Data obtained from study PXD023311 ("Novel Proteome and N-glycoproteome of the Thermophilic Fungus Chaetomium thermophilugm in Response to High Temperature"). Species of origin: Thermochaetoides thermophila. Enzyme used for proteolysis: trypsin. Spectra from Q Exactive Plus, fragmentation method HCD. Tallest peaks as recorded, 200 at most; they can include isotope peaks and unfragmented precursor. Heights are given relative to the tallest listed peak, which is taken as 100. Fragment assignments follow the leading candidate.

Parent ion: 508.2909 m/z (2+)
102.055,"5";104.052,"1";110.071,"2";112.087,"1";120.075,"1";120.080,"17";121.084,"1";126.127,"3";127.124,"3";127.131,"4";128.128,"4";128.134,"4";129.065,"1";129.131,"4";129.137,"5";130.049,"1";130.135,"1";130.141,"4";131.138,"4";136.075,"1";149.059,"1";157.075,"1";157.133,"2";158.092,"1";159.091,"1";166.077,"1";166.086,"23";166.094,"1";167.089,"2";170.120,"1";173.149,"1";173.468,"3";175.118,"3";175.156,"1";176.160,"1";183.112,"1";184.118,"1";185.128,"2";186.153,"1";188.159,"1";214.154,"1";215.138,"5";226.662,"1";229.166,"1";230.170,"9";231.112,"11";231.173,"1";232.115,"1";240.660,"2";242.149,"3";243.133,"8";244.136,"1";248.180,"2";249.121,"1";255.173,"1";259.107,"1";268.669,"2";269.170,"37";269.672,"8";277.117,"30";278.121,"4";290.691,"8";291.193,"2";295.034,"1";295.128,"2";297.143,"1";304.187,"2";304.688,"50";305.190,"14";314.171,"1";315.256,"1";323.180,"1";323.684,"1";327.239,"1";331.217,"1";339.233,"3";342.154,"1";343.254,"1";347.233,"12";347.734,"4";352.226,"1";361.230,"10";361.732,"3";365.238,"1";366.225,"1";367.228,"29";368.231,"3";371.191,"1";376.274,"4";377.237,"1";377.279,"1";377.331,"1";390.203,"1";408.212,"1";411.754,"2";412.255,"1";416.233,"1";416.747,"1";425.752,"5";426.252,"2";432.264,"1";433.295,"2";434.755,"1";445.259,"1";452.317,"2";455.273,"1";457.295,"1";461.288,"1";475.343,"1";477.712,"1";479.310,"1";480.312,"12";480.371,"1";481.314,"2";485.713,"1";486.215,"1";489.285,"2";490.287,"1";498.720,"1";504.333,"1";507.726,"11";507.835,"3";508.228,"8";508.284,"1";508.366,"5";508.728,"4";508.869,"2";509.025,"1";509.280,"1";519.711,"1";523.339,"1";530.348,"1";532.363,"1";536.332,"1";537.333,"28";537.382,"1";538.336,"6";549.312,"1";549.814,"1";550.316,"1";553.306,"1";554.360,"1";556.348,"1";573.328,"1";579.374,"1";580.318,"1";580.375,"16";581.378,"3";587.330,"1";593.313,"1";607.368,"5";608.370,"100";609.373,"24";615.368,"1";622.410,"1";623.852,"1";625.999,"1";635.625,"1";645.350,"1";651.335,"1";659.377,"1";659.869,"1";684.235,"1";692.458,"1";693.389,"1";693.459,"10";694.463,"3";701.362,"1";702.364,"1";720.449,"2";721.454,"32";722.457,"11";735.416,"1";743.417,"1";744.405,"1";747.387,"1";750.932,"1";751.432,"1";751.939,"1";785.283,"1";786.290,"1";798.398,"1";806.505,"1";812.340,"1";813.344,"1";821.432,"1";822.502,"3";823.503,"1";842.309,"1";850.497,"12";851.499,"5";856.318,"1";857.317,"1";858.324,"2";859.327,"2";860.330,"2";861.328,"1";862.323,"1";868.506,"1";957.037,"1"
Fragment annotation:
166.086 → y1+ +F
295.128 → y2+ +E
408.212 → y3+ +L
367.228 → b1+ +(+229.16)-H
480.312 → b2+ +I
537.333 → b3+ +G
608.370 → b4+ +A
304.688 → b4++
721.454 → b5+ +L
361.230 → b5++
850.497 → b6+ +E
425.752 → b6++
277.117 → y2-H2O+
390.203 → y3-H2O+
352.226 → b5-H2O++
416.747 → b6-H2O++
339.233 → a1+
452.317 → a2+
580.375 → a4+
693.459 → a5+
822.502 → a6+
129.065 → GA internal
157.133 → AL-CO internal
185.128 → AL internal
215.138 → LE-CO internal
242.149 → IGA internal
243.133 → LE internal
314.171 → ALE internal
371.191 → GALE internal
102.055 → immonium E
110.071 → immonium H
120.080 → immonium F
230.170 → whole tag
126.127 → tag reporter
127.124 → tag reporter
127.131 → tag reporter
128.128 → tag reporter
128.134 → tag reporter
129.131 → tag reporter
129.137 → tag reporter
130.135 → tag reporter
130.141 → tag reporter
131.138 → tag reporter
121.084 → immonium F iso1
167.089 → y1+ iso1
231.173 → whole tag iso1
244.136 → LE internal iso1
278.121 → y2-H2O+ iso1
305.190 → b4++ iso1
361.732 → b5++ iso1
368.231 → b1+ iso1
426.252 → b6++ iso1
481.314 → b2+ iso1
538.336 → b3+ iso1
581.378 → a4+ iso1
609.373 → b4+ iso1
694.463 → a5+ iso1
722.457 → b5+ iso1
823.503 → a6+ iso1
851.499 → b6+ iso1
Ranking:
* (+229.16)-HIGALEF (prob. 0.98)
PTMs: a TMT 6/10/11-plex tag on the N-terminus; Error: -2.8 ppm; Share of listed intensity explained: 71%; Bonds covered: 6 of 6; Source protein: Methyltransferase-like protein (CTHT_0029030, G0S816); Position in protein: 88-94; Protein's organism: Chaetomium thermophilum; Residues the ladder does not order: none